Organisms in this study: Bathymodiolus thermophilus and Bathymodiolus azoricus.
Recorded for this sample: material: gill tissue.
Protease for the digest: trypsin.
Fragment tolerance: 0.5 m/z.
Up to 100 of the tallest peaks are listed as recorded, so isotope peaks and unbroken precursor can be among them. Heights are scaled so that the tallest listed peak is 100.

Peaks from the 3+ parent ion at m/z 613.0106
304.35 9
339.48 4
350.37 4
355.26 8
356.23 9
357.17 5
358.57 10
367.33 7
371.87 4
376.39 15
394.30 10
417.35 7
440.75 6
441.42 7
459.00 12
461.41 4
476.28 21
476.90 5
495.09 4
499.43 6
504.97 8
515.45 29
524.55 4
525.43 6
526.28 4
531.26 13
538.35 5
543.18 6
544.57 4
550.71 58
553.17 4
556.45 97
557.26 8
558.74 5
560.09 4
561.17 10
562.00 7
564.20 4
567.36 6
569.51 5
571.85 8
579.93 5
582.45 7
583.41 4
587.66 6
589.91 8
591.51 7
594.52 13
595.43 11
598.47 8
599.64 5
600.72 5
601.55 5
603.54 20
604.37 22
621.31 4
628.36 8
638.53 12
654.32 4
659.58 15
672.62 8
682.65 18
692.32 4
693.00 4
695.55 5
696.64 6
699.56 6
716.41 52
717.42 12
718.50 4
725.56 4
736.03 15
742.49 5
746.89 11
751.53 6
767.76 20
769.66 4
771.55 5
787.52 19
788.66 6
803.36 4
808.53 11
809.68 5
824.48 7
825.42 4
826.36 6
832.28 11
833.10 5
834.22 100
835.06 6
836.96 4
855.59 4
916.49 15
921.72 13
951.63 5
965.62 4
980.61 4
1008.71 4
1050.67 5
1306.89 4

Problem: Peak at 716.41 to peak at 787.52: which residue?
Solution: Gap of 71.11 observed, consistent with residue mass 71.04 for alanine (A).

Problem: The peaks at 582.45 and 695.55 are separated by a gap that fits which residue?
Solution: Spacing 113.10 -> leucine or isoleucine (L/I), residue mass 113.08.

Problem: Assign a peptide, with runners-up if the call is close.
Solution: GLPVSQLLIEAGQNIER
Assignment confidence: confident
Runners-up: n/a

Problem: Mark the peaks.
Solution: [(834.22, "y15^2"), (716.41, "y6"), (515.45, "y9^2"), (767.76, "b15^2"), (787.52, "y7"), (659.58, "y5"), (916.49, "y8"), (736.03, "y13^2"), (921.72, "b9"), (531.26, "y4"), (717.42, "y6 13C"), (459.00, "y8^2"), (808.53, "b8"), (832.28, "b16^2"), (561.17, "b11^2"), (394.30, "y7^2"), (304.35, "y2"), (628.36, "y11^2"), (571.85, "y10^2"), (417.35, "y3"), (582.45, "b6"), (367.33, "b4"), (788.66, "y7 13C"), (1050.67, "b10"), (695.55, "b7"), (809.68, "b8 13C"), (1306.89, "b13")]

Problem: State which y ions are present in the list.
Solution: y2, y3, y4, y5, y6, y7, y8, y9, y10, y11, y13 and y15.

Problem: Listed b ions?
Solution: b4, b6, b7, b8, b9, b10, b11, b13, b15 and b16.